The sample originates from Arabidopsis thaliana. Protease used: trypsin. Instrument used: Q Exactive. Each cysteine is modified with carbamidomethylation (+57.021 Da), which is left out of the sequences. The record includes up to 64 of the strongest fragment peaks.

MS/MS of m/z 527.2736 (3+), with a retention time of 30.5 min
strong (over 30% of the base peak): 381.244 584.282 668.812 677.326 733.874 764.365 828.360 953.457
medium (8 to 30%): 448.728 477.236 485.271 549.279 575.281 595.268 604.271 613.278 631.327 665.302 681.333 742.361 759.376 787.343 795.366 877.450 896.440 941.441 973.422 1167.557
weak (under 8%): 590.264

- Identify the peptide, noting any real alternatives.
  ILWDVGHQSYPHK
Probability: 0.99
Close rivals: none

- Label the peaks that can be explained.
  y11^2 = 677.33, y8 = 953.46, y11-NH3^2 = 668.81, y10^2 = 584.28, y12^2 = 733.87, y6 = 759.38, y8^2 = 477.24, y5 = 631.33, y10 = 1167.56, y7^2 = 448.73, y6-NH3 = 742.36, y7 = 896.44, y10-H2O^2 = 575.28